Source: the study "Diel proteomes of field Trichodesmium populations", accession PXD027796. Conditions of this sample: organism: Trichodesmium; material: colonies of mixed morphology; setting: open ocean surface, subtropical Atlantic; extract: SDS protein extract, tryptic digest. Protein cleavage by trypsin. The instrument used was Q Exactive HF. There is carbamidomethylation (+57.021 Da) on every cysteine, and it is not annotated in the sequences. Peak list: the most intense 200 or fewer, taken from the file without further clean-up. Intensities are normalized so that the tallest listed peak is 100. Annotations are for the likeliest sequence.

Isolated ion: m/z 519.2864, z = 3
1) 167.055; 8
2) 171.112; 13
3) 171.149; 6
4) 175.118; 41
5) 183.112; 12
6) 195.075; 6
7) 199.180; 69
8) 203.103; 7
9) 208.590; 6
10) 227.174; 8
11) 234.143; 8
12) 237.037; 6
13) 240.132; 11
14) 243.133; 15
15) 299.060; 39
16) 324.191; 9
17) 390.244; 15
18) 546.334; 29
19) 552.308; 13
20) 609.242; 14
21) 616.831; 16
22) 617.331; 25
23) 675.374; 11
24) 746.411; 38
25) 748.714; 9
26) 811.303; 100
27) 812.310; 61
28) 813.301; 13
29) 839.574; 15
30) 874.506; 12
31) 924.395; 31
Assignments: 175.118 -> y1 | 183.112 -> a2 | 324.191 -> b3 | 390.244 -> y3 | 546.334 -> y5 | 552.308 -> y10++ | 616.831 -> y11++ | 617.331 -> y11++ isotope | 675.374 -> y6 | 746.411 -> y7 | 874.506 -> y8
Peptide call: [Gln->pyro-Glu]-QVLETQKAEGVSKR (prob. 99%)
Elemental formula: C66H114N20O23 | Calculated mass: 1554.8366 Da | Mass error: +0.5 ppm | Backbone bonds with an ion: 8 of 13 | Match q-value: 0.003 | Measured neutral mass: 1554.837 Da | Order not shown by the fragments: Q1-L3, T5-Q6, G10-V11, S12-K13